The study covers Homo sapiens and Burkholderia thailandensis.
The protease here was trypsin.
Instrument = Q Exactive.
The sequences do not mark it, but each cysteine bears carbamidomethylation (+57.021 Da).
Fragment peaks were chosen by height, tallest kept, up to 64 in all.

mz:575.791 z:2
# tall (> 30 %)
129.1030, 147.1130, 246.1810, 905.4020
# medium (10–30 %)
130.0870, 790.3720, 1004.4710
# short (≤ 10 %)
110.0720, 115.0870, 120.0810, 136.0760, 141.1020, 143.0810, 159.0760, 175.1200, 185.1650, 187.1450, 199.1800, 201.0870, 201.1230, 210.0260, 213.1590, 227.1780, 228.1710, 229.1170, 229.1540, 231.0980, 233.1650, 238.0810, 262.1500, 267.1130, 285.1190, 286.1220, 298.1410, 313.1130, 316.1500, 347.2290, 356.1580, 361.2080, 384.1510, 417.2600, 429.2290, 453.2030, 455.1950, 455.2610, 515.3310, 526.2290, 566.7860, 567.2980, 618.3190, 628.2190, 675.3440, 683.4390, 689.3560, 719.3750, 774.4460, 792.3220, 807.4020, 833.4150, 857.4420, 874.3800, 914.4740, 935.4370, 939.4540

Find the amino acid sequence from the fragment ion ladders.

Converting the precursor at m/z 575.791 (2+) to neutral mass gives 1149.567 Da.

Here is the y series, read from the C-terminus and starting from water plus a proton (19.018):
y1 147.1130: +128.0952 = K
y2 246.1810: +99.0680 = V
y3 361.2080: +115.0270 = D
Intact peptide (MH+) less the final y ion: 789.37 = a stretch that the mass alone does not identify

b fragments, read from the N-terminus, starting with one proton (1.007):
b(n) 417.2600: +416.2527 = a stretch that the mass alone does not identify
b(n) 675.3440: +258.0840 = a gap consistent with E + E
b(n) 790.3720: +115.0280 = D
b(n) 905.4020: +115.0300 = D
b(n) 1004.4710: +99.0690 = V
How far from the last b ion to MH+ minus water? 128.09 = K

Combined: <416.2527><258.0840>DDVK. These steps give only the mass of each gap.

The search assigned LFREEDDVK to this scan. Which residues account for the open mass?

416.2527 Da is LFR, whose residues add up to 416.254.
258.0840 Da is EE, whose residues add up to 258.085.
Its calculated mass is 1149.567 Da, and the precursor gives 1149.567.

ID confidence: 99%
Assigned peaks: 120.0810 imm(F) | 129.1030 y(1)-H2O | 130.0870 y(1)-NH3 | 147.1130 y(1) | 228.1710 y(2)-H2O | 229.1540 y(2)-NH3 | 233.1650 a(2) | 246.1810 y(2) | 361.2080 y(3) | 417.2600 b(3) | 453.2030 b(7)^2 | 566.7860 precursor-H2O^2 | 675.3440 b(5) | 790.3720 b(6) | 905.4020 b(7) | 1004.4710 b(8)